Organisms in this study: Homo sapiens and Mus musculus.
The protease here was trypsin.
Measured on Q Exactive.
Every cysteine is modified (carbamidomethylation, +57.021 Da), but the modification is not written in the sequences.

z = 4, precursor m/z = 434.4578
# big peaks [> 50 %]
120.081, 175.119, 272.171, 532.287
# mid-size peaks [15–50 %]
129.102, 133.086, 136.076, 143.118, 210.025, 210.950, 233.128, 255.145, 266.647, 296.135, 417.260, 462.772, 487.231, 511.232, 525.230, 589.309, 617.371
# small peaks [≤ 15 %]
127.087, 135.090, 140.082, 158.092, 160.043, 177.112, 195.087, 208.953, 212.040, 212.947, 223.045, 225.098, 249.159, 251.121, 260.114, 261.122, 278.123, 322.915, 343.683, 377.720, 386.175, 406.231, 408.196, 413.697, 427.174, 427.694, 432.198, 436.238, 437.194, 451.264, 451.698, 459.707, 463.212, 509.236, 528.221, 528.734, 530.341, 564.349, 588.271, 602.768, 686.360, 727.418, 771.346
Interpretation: ASHMTKDMFPGPYPR (prob. 99%)
PTMs: none
Formula: C77H115N21O21S2
Calculated mass: 1733.8018 Da
Intensity explained: 54%
Cleavages seen: 10 of 14
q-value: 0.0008
Protein's organism: Homo sapiens
Observed mass: 1733.802 Da
Specificity: one end was not made by the enzyme
Stretches of unproven order: A1-H3, K6-D7, P12-Y13
Annotated peaks:
imm F: 120.081
imm Y: 136.076
y(1)-NH3: 158.092
y(1): 175.119
internal SH: 225.098
internal PY-CO: 233.128
y(2)-NH3: 255.145
internal PY: 261.122
y(4)++: 266.647
y(2): 272.171
b(3)-H2O: 278.123
b(3): 296.135
y(6)++: 343.683
b(7)++: 386.175
b(4): 427.174
b(8)++: 451.698
b(9)++: 525.230
b(5): 528.221
y(4): 532.287
y(5): 589.309
y(6): 686.360
b(7): 771.346